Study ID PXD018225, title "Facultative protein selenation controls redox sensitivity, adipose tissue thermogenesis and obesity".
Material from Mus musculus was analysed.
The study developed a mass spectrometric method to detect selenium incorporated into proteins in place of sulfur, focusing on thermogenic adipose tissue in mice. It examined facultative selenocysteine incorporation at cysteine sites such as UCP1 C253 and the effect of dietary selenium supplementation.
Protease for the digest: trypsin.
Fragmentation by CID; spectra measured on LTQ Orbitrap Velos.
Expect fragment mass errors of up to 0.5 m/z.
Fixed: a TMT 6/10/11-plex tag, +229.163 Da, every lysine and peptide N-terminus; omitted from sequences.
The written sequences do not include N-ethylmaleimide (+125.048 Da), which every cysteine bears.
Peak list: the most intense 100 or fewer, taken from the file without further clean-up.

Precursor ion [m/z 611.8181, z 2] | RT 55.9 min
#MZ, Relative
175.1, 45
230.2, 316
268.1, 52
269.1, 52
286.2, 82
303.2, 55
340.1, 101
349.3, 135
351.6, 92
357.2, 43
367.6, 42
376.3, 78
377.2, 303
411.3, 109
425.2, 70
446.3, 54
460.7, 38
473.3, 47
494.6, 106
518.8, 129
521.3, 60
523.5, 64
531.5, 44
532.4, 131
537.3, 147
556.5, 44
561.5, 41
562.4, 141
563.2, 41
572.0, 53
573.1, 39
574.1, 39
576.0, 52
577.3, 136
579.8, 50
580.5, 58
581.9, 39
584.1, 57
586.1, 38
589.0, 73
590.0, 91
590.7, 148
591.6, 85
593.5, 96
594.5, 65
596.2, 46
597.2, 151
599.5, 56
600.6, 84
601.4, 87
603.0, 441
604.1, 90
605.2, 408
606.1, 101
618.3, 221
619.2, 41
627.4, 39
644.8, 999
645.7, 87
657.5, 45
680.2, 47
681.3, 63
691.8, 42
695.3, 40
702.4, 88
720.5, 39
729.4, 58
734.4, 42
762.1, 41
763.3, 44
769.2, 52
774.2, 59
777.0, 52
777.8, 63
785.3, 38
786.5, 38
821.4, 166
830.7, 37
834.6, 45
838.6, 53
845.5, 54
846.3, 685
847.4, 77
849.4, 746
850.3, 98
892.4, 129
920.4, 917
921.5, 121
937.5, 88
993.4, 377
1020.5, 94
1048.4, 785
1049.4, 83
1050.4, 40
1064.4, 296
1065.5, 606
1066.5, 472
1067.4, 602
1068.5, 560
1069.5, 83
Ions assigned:
y1: 175.1
y2: 303.2
y4: 521.3
y5: 618.3
y6: 846.3
b1: 377.2
b2: 605.2
b3: 702.4
b4: 849.4
b5: 920.4
b6: 1048.4
y3-17: 357.2
a1: 349.3
a2: 577.3
a4: 821.4
a5: 892.4
a6: 1020.5
parent-18^2: 603.0
b2+i: 606.1
y5+i: 619.2
y6+i: 847.4
b4+i: 850.3
b5+i: 921.5
b6+i: 1049.4
ID: FCPFAQR
Estimated confidence: 99%
PTMs: only the fixed ones; Precursor error: +4.0 ppm; Bond coverage: 6 of 6; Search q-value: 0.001; Source protein: Glutathione S-transferase omega-1 (Gsto1, O09131); Residues: 31-37; Precursor neutral mass: 1221.622 Da; Order taken from the database: none